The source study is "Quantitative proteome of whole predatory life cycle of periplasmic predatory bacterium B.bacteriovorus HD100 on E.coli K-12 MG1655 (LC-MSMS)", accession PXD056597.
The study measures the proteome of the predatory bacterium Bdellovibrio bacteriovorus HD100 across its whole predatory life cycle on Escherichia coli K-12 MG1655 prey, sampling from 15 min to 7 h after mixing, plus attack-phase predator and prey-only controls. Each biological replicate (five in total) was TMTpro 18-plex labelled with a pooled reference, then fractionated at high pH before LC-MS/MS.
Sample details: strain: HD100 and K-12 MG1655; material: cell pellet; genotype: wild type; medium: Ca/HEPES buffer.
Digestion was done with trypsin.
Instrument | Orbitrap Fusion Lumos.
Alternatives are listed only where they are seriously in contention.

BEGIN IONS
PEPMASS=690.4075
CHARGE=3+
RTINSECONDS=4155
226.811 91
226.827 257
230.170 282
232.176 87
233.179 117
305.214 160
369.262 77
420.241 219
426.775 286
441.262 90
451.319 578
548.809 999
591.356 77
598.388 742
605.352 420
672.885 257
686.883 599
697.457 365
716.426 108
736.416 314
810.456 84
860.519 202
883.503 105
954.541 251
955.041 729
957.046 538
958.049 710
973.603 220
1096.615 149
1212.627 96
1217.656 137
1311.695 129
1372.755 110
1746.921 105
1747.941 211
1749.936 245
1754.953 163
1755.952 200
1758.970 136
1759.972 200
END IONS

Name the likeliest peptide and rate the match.
[TMTpro]-K[TMTpro]DEDLYVFK[TMTpro]
Confidence: confident

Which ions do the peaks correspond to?
y1 451.319 | y2 598.388 | y3 697.457 | y4 860.519 | y5 973.603 | b1 2+ 369.262 | b2 2+ 426.775 | b4 1096.615 | b4 2+ 548.809 | b5 2+ 605.352 | b6 1372.755 | b6 2+ 686.883 | b7 2+ 736.416 | cleaved tag 305.214

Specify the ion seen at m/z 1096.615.
m/z 1096.615: b4, the first 4 residues (KDED), charge 1+.

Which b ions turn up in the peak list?
b1, b2, b4, b5, b6 and b7.